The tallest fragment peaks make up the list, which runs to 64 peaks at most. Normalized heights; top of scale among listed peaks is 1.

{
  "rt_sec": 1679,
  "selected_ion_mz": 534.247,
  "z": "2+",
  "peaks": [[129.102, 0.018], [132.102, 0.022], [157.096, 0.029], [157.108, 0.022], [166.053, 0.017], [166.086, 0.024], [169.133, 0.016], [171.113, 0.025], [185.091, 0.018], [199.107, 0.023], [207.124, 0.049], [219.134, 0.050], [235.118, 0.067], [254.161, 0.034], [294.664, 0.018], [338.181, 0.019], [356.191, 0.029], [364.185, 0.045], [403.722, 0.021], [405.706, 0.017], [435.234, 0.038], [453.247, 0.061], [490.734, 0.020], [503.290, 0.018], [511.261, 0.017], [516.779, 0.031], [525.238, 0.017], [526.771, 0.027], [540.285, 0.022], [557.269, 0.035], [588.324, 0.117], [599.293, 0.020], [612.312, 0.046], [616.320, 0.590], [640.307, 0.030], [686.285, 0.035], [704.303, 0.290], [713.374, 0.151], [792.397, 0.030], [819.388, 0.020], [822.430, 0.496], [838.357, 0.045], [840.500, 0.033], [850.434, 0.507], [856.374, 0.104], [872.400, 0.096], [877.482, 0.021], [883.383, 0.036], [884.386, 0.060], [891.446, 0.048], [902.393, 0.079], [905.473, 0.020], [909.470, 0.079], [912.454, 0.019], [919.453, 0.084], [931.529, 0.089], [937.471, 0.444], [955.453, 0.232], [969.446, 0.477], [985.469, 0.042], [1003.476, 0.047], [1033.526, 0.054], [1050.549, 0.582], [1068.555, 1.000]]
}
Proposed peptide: SPSREM[Oxidation]PTF (90%)
Theoretical neutral mass: 1066.4753 Da | Bond coverage: 5 of 8 | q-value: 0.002 | Organism: Homo sapiens | Neutral mass: 1066.479 Da
Assignments:
166.086 y1 +F
364.185 y3 +PT
883.383 y7
490.734 y8^2 +P
185.091 b2 +SP
557.269 b5 +SRE
704.303 b6 +M[Oxidation]
902.393 b8 +PT
640.307 b6-CH4SO
686.285 b6-H2O
884.386 b8-H2O
157.096 a2
525.238 precursor-H2O^2
Apparently also in the isolation window: RPSQFPHSL, 2+, precursor 534.78. Ions: y1 132.102, y2 219.134, b2 254.161, y3 356.191, y4 453.247, b5 616.320, b6 713.374, b7 850.434, y8 912.454

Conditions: The sample was prepared from Homo sapiens. No protease digestion was performed before the peptides were measured. The instrument in this experiment was Q Exactive.